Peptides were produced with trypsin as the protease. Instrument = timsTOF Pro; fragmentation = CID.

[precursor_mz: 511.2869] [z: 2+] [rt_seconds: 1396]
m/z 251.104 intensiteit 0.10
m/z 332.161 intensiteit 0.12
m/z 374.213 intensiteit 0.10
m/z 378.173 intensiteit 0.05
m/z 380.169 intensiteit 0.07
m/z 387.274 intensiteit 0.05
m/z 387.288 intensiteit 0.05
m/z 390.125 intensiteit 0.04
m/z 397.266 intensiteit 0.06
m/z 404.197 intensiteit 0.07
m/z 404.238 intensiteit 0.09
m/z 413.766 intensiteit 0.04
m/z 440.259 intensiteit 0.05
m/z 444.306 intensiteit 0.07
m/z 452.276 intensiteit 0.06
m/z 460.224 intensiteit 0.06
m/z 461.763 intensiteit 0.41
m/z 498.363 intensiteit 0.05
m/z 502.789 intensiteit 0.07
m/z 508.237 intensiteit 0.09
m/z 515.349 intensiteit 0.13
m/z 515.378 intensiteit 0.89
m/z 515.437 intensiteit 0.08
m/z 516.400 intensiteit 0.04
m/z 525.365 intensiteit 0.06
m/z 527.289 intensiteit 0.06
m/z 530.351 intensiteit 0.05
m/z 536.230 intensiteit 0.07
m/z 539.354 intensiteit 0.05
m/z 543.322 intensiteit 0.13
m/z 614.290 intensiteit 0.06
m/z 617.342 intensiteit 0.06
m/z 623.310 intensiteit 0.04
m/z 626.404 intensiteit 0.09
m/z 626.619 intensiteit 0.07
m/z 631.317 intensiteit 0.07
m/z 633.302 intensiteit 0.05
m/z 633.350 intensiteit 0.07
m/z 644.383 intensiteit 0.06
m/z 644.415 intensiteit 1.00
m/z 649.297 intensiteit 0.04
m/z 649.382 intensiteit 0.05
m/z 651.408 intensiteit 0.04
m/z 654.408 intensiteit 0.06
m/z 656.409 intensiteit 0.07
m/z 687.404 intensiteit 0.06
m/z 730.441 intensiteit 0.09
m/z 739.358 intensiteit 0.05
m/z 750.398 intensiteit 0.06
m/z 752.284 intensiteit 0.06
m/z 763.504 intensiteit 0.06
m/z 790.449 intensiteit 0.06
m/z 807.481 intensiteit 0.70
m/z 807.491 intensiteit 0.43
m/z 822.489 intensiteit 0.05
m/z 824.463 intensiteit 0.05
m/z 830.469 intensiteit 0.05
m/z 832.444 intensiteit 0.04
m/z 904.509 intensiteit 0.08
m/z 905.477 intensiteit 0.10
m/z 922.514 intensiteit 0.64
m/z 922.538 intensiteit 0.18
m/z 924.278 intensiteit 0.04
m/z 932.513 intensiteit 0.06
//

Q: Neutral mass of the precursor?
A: (m/z − 1.00728) × 2 = 1020.559 Da.

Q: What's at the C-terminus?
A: R (arginine).

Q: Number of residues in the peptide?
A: 8 residues in total.

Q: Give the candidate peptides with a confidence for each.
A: VDYEKIVR
Confidence in the match: 0.95
Lower-ranked matches: none close

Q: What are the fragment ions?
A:
mz,ion
378.173,b3
387.274,y3
404.238,y6 2+
461.763,y7 2+
502.789,prec-NH3 2+
515.378,y4
626.404,y5-H2O
644.415,y5
790.449,y6-NH3
807.481,y6
904.509,y7-H2O
905.477,y7-NH3
922.514,y7

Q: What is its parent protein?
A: S-adenosylmethionine synthase 3 (METK3, Q9SJL8), residues 63 to 70; number of other genes with the same peptide: 2.

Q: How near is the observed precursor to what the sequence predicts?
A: Against the calculated m/z of 511.2875, the error is -1.1 ppm.